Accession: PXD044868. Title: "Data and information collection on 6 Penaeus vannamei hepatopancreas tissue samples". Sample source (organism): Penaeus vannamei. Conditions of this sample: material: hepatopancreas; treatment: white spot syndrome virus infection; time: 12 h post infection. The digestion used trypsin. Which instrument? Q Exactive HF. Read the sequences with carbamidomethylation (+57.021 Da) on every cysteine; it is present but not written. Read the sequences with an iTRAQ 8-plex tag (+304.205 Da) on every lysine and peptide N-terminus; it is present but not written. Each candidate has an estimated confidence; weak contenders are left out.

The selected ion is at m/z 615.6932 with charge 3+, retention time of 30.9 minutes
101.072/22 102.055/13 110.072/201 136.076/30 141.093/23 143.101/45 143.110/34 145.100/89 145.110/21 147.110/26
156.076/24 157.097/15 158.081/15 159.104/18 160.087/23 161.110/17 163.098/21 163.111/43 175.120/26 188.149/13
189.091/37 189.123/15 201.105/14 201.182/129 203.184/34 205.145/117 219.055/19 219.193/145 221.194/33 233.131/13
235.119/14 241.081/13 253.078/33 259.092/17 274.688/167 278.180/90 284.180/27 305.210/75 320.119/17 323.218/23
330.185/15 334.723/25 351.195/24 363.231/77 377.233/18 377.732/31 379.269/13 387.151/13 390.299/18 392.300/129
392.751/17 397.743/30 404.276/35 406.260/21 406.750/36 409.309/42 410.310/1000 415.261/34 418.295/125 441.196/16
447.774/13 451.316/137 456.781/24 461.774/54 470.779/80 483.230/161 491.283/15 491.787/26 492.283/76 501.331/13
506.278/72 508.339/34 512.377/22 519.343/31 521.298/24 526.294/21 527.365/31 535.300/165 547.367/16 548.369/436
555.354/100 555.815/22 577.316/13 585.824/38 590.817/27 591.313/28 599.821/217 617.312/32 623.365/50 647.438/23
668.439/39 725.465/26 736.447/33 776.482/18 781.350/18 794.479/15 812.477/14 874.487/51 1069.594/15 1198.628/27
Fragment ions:
- 548.37: y2
- 599.82: b8^2
- 110.07: immonium H
- 274.69: y2^2
- 535.30: b7^2
- 451.32: y1
- 418.30: b1
- 555.35: b2
- 278.18: b2^2
- 470.78: b6^2
- 363.23: b4^2
- 305.21: whole tag
- 461.77: b6-18^2
- 668.44: b3
- 406.75: b5^2
- 527.37: a2
- 397.74: b5-18^2
- 591.31: b8-17^2
- 1198.63: b8
- 590.82: b8-18^2
- 725.47: b4
- 334.72: b3^2
- 647.44: y3
- 101.07: immonium Q
- 526.29: b7-18^2
- 776.48: y4
- 390.30: a1
- 1069.59: b7
- 794.48: b5-18
- 387.15: int. QEE
- 102.06: immonium E
Ranked matches:
- LHLGSQEEVPK (very high)
Mods: only the fixed ones
Precursor mass error: -2.1 ppm
Backbone bonds with an ion: 10 of 10
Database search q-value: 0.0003